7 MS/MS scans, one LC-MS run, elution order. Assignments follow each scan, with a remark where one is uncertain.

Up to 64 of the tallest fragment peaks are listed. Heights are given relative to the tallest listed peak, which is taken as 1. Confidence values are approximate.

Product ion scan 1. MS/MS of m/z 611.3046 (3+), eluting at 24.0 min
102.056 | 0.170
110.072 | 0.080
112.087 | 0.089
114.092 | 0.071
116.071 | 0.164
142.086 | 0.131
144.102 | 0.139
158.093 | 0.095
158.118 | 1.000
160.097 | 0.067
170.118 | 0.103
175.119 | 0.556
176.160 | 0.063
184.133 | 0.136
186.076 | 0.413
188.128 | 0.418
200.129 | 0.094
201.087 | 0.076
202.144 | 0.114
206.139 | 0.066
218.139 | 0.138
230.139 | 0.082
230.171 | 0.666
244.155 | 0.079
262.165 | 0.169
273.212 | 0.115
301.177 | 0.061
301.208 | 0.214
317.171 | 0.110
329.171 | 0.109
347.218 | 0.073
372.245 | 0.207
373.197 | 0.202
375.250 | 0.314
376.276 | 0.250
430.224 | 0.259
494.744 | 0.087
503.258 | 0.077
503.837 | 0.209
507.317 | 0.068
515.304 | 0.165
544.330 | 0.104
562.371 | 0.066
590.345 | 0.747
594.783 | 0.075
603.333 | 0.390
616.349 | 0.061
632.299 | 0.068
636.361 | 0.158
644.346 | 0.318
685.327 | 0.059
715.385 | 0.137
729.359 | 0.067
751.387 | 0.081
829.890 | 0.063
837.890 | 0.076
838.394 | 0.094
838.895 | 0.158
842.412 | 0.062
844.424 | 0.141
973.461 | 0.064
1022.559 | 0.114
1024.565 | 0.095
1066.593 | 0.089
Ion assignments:
| m/z | ion |
|---|---|
| 175.119 | y1 |
| 503.258 | y4 |
| 632.299 | y5 |
| 430.224 | y7^2 |
| 494.744 | y8^2 |
| 594.783 | y10^2 |
| 301.208 | b1 |
| 372.245 | b2 |
| 515.304 | b3 |
| 644.346 | b4 |
| 715.385 | b5 |
| 844.424 | b6 |
| 973.461 | b7 |
| 729.359 | b11^2 |
| 158.093 | y1-NH3 |
| 842.412 | y7-NH3 |
| 273.212 | a1 |
| 616.349 | a4 |
| 102.056 | Imm-E |
| 112.087 | Imm-R-NH3 |
| 230.171 | whole tag |
First choice: (+229.16)-AAE(+14.02)EAEEAREQAER (0.90)
Chemical formula: C71[13C]4H123N22[15N]O30 | Calculated mass: 1830.8911 Da | Mass error: +0.5 ppm

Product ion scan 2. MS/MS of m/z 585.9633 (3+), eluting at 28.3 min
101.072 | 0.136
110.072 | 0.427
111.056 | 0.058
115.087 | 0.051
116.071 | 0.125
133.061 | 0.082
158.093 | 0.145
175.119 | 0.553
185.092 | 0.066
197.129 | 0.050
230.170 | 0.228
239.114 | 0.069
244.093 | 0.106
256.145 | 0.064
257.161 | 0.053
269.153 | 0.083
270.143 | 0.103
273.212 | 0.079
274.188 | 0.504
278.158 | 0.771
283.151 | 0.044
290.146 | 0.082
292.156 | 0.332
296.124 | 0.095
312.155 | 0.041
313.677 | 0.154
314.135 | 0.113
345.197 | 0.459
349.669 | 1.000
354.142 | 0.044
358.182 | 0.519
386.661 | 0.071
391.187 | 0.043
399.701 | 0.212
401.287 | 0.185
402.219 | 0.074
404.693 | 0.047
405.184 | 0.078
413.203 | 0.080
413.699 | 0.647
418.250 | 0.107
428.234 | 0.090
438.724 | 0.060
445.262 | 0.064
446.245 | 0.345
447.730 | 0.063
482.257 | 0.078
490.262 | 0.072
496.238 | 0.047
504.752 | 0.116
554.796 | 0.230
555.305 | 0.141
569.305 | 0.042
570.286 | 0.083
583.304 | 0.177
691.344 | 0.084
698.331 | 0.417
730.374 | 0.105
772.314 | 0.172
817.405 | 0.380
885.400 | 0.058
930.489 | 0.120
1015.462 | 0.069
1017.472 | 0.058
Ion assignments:
| m/z | ion |
|---|---|
| 175.119 | y1 |
| 274.188 | y2 |
| 490.262 | y4 |
| 730.374 | y6 |
| 817.405 | y7 |
| 930.489 | y8 |
| 345.197 | b1 |
| 446.245 | b2 |
| 583.304 | b3 |
| 292.156 | b3^2 |
| 698.331 | b4 |
| 349.669 | b4^2 |
| 413.699 | b5^2 |
| 158.093 | y1-NH3 |
| 257.161 | y2-NH3 |
| 569.305 | y5-H2O |
| 570.286 | y5-NH3 |
| 428.234 | b2-H2O |
| 283.151 | b3-H2O^2 |
| 404.693 | b5-H2O^2 |
| 405.184 | b5-NH3^2 |
| 504.752 | b7-H2O^2 |
| 418.250 | a2 |
| 555.305 | a3 |
| 185.092 | internal PS |
| 239.114 | internal TH |
| 244.093 | internal DQ |
| 296.124 | internal PSE-H2O |
| 314.135 | internal PSE |
| 354.142 | internal THD |
| 413.203 | internal PSEV |
| 101.072 | Imm-Q |
| 110.072 | Imm-H |
| 230.170 | whole tag |
First choice: (+229.16)-DTHDQLSE(+14.02)PSEVR (0.90)
Chemical formula: C70[13C]4H119N20[15N]O28 | Calculated mass: 1754.8638 Da | Mass error: +2.4 ppm

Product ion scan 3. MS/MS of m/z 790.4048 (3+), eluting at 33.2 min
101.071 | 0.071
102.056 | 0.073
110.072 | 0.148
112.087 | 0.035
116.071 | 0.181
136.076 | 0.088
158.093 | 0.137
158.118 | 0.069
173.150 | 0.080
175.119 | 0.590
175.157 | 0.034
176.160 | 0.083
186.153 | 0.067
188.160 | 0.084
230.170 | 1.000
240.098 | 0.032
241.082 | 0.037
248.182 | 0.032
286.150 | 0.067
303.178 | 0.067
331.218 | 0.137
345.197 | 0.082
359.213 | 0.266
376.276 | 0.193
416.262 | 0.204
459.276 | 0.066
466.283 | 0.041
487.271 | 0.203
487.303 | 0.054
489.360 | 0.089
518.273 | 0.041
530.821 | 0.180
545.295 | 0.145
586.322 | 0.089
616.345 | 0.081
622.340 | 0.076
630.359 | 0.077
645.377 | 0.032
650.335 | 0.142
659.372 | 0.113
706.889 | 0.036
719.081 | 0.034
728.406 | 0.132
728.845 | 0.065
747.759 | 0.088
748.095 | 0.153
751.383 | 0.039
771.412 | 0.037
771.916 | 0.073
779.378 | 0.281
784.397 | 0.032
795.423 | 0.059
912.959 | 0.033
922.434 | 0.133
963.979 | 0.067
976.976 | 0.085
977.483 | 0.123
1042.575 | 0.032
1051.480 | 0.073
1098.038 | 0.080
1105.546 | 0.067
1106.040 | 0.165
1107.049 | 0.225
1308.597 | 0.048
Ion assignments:
| m/z | ion |
|---|---|
| 175.119 | y1 |
| 303.178 | y2 |
| 416.262 | y3 |
| 616.345 | y5 |
| 487.303 | y6^2 |
| 359.213 | b1 |
| 487.271 | b2 |
| 650.335 | b3 |
| 779.378 | b4 |
| 922.434 | b5 |
| 1051.480 | b6 |
| 912.959 | b11^2 |
| 977.483 | b12^2 |
| 158.093 | y1-NH3 |
| 286.150 | y2-NH3 |
| 331.218 | a1 |
| 459.276 | a2 |
| 622.340 | a3 |
| 751.383 | a4 |
| 784.397 | precursor-H2O^3 |
| 101.071 | Imm-Q |
| 102.056 | Imm-E |
| 112.087 | Imm-R-NH3 |
| 136.076 | Imm-Y |
| 230.170 | whole tag |
First choice: (+229.16)-EQYEE(+14.02)EME(+14.02)AK(+229.16)AELQR (0.80); alternatively another sequence or form (0.20)

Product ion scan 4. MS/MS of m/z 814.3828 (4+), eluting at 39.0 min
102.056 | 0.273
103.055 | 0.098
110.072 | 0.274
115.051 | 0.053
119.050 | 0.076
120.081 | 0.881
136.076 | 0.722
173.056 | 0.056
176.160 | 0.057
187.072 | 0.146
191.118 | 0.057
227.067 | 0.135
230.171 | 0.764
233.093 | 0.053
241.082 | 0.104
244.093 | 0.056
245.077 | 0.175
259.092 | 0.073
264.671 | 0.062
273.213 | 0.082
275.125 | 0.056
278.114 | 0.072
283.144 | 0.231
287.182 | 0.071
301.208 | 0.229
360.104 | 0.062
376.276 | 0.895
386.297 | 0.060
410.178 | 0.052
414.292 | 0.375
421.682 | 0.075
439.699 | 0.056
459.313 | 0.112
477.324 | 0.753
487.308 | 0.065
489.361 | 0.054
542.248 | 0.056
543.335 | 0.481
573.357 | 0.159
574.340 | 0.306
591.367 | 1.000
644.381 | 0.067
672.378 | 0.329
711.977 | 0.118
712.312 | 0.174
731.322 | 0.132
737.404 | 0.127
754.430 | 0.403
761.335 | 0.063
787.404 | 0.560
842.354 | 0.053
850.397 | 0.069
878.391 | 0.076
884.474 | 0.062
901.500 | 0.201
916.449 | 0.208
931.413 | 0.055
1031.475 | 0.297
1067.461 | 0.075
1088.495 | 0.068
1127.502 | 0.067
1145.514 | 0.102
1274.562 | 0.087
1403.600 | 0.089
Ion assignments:
| m/z | ion |
|---|---|
| 376.276 | y1 |
| 477.324 | y2 |
| 591.367 | y3 |
| 754.430 | y4 |
| 901.500 | y5 |
| 301.208 | b1 |
| 414.292 | b2 |
| 543.335 | b3 |
| 672.378 | b4 |
| 787.404 | b5 |
| 916.449 | b6 |
| 1031.475 | b7 |
| 1088.495 | b8 |
| 1145.514 | b9 |
| 1274.562 | b10 |
| 1403.600 | b11 |
| 931.413 | b15^2 |
| 712.312 | b18^3 |
| 761.335 | b19^3 |
| 459.313 | y2-H2O |
| 573.357 | y3-H2O |
| 574.340 | y3-NH3 |
| 287.182 | y3-H2O^2 |
| 737.404 | y4-NH3 |
| 884.474 | y5-NH3 |
| 1127.502 | b9-H2O |
| 273.213 | a1 |
| 386.297 | a2 |
| 644.381 | a4 |
| 115.051 | internal GG |
| 173.056 | internal DG |
| 187.072 | internal GE |
| 227.067 | internal ED-H2O |
| 241.082 | internal EE-H2O |
| 244.093 | internal GGE |
| 245.077 | internal ED |
| 259.092 | internal EE |
| 275.125 | internal HH |
| 278.114 | internal YN |
| 360.104 | internal DED |
| 102.056 | Imm-E |
| 110.072 | Imm-H |
| 120.081 | Imm-F |
| 136.076 | Imm-Y |
| 230.171 | whole tag |
First choice: (+229.16)-ALEEDEDGGEEPSHHTGN(+0.98)FAFYNTK(+229.16) with an M+1 precursor (0.50); alternatively (+229.16)-ALEEDEDGGEEPSHHTGNFAFYNTK(+229.16) with an M+2 precursor (0.35)

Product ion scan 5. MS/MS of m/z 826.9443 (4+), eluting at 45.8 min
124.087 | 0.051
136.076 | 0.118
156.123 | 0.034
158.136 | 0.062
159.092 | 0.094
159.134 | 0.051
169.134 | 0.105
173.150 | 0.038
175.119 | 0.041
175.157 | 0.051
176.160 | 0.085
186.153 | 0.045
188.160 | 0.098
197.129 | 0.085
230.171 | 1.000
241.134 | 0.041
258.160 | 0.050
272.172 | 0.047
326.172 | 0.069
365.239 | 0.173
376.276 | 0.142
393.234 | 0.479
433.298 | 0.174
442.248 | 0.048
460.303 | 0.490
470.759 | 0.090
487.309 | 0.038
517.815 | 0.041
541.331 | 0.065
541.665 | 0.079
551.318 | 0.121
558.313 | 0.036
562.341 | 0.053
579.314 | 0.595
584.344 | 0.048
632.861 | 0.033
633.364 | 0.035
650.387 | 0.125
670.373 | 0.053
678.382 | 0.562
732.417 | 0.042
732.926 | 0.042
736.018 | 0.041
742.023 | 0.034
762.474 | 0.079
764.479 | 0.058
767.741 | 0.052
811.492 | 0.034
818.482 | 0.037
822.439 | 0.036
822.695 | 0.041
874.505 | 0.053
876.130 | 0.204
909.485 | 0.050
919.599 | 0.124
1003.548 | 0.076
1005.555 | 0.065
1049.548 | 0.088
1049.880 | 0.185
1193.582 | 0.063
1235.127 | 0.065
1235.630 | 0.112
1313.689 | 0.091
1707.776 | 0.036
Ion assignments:
| m/z | ion |
|---|---|
| 376.276 | y1 |
| 433.298 | y2 |
| 562.341 | y3 |
| 919.599 | y4 |
| 460.303 | y4^2 |
| 517.815 | y5^2 |
| 632.861 | y7^2 |
| 811.492 | y8^2 |
| 541.331 | y8^3 |
| 584.344 | y9^3 |
| 670.373 | y11^3 |
| 767.741 | y13^3 |
| 1313.689 | y16^2 |
| 876.130 | y16^3 |
| 393.234 | b1 |
| 579.314 | b2 |
| 678.382 | b3 |
| 874.505 | b5 |
| 1003.548 | b6 |
| 365.239 | a1 |
| 551.318 | a2 |
| 650.387 | a3 |
| 822.439 | precursor-NH3^4 |
| 169.134 | internal VP-CO |
| 197.129 | internal VP |
| 326.172 | internal PVE |
| 487.309 | internal EK(+229.16) |
| 136.076 | Imm-Y |
| 159.092 | Imm-W |
| 230.171 | whole tag |
| 541.665 | y8^3 M+1 |
| 633.364 | y7^2 M+1 |
| 822.695 | precursor-NH3^4 M+1 |
First choice: (+229.16)-YWVPVEYEEEEK(+229.16)TEDK(+229.16)EGK(+229.16) with an M+1 precursor (0.99)
Chemical formula: C139[13C]16H235N27[15N]4O47 | Calculated mass: 3302.7370 Da

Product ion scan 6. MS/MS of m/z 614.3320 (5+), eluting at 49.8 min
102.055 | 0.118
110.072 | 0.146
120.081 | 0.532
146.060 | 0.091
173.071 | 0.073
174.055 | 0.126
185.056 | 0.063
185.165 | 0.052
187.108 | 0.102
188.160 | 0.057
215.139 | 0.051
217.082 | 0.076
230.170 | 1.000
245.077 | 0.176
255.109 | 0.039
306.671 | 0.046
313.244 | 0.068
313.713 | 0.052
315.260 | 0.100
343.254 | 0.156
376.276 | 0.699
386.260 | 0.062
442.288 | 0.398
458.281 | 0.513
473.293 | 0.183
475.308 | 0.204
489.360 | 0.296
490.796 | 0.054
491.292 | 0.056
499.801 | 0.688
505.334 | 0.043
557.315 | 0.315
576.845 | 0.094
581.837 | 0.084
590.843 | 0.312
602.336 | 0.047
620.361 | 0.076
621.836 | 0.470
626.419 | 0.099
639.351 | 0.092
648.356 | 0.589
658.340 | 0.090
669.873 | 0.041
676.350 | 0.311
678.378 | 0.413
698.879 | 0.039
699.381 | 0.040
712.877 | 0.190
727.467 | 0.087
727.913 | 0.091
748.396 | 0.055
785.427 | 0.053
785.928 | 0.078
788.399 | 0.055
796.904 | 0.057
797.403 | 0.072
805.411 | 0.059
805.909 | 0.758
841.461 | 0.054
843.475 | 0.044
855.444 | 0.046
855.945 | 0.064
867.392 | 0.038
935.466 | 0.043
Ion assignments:
| m/z | ion |
|---|---|
| 376.276 | y1 |
| 489.360 | y2 |
| 727.467 | b5 |
| 442.288 | b6^2 |
| 499.801 | b7^2 |
| 557.315 | b8^2 |
| 621.836 | b9^2 |
| 490.796 | b7-H2O^2 |
| 491.292 | b7-NH3^2 |
| 473.293 | a3 |
| 102.055 | Imm-E |
| 120.081 | Imm-F |
First choice: (+229.16)-DGVLLRDDENLQM(+15.99)SFVDNVATLK(+229.16) with an M+1 precursor (0.45); alternatively another sequence or form (0.55)

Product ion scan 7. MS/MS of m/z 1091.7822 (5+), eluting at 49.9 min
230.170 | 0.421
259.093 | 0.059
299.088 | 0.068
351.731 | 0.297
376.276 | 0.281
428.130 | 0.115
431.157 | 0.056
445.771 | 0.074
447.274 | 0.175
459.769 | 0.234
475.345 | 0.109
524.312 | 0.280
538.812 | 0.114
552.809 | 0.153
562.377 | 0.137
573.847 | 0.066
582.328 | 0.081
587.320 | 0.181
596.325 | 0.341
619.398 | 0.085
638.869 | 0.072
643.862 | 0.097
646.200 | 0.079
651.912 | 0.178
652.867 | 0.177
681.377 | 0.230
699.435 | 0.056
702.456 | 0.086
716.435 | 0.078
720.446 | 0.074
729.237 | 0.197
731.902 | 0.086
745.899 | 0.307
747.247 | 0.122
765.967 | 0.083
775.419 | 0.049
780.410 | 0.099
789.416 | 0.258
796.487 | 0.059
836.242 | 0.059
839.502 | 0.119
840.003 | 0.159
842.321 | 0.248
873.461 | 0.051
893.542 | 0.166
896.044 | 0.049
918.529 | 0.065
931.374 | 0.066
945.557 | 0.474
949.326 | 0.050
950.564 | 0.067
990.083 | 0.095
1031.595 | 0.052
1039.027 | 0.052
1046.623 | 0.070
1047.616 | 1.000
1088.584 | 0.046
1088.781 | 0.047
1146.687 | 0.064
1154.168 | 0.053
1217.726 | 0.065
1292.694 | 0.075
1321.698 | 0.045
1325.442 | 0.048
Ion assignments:
| m/z | ion |
|---|---|
| 376.276 | y1 |
| 475.345 | y2 |
| 562.377 | y3 |
| 619.398 | y4 |
| 720.446 | y5 |
| 945.557 | y7 |
| 651.912 | y8^2 |
| 716.435 | y9^2 |
| 765.967 | y10^2 |
| 839.502 | y11^2 |
| 896.044 | y12^2 |
| 990.083 | y14^2 |
| 1046.623 | y15^2 |
| 1154.168 | y17^2 |
| 1031.595 | y22^3 |
| 1292.694 | y30^3 |
| 1321.698 | y31^3 |
| 702.456 | b2 |
| 351.731 | b2^2 |
| 918.529 | b4 |
| 459.769 | b4^2 |
| 552.809 | b5^2 |
| 596.325 | b6^2 |
| 652.867 | b7^2 |
| 681.377 | b8^2 |
| 745.899 | b9^2 |
| 789.416 | b10^2 |
| 873.461 | b12^2 |
| 587.320 | b6-H2O^2 |
| 643.862 | b7-H2O^2 |
| 780.410 | b10-H2O^2 |
| 259.093 | internal EE |
| 230.170 | whole tag |
| 840.003 | y11^2 M+1 |
First choice: (+229.16)-K(+229.16)DSEWSLGESPAGGEEQDK(+229.16)QNAN(+0.98)SQLSTLFVEK(+229.16)PQTGSVK(+229.16) with an M+2 precursor (0.35); alternatively (+229.16)-K(+229.16)DSEWSLGESPAGGEEQDK(+229.16)QN(+0.98)ANSQLSTLFVEK(+229.16)PQTGSVK(+229.16) with an M+2 precursor (0.25); alternatively (+229.16)-K(+229.16)DSEWSLGESPAGGEEQ(+0.98)DK(+229.16)QNANSQLSTLFVEK(+229.16)PQTGSVK(+229.16) with an M+2 precursor (0.10); alternatively (+229.16)-K(+229.16)DSEWSLGESPAGGEEQDK(+229.16)Q(+0.98)NANSQLSTLFVEK(+229.16)PQTGSVK(+229.16) with an M+2 precursor (0.05); alternatively another sequence or form (0.25)

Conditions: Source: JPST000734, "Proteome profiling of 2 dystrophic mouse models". Sampled organism(s): Mus musculus. Protein digestion was performed with trypsin. Instrument: Q Exactive, HCD.